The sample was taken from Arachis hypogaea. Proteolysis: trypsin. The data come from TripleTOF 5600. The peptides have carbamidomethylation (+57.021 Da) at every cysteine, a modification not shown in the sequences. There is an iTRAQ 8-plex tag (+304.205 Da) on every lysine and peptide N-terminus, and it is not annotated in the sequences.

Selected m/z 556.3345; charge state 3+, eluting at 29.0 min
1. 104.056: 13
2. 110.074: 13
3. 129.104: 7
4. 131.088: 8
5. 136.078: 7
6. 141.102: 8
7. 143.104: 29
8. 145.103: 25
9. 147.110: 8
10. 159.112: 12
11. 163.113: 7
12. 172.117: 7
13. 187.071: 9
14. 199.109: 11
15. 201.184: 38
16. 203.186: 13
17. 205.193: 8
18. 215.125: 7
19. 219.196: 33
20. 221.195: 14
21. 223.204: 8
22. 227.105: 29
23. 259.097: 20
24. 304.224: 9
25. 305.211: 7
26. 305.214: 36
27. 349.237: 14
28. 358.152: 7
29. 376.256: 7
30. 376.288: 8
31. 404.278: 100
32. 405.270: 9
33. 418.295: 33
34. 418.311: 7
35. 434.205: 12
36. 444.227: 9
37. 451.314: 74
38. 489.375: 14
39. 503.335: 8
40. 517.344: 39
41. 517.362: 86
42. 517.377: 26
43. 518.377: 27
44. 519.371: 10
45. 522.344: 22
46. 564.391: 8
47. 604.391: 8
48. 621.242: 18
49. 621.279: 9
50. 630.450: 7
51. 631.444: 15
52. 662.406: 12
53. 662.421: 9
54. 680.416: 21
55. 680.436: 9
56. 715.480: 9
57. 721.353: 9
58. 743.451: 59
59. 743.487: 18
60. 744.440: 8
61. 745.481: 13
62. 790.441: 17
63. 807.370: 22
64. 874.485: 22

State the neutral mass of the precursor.
(m/z − 1.00728) × 3 = 1665.982 Da.

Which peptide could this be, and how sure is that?
VLPEMLGTAK (confidence 0.99)

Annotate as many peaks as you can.
305.211 (tag ion) | 376.288 (a1) | 404.278 (b1) | 451.314 (y1) | 517.362 (b2) | 522.344 (y2) | 662.406 (y4-H2O) | 680.416 (y4) | 743.451 (b4) | 874.485 (b5)

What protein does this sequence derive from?
Chaperonin CPN60-like 2 (Ahy_B09g095227, A0A444XD96), residues 342 to 351 (shared; other genes: 1).

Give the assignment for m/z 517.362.
The annotation at m/z 517.362 is b2, which stands for the first 2 residues (VL), charge 1+.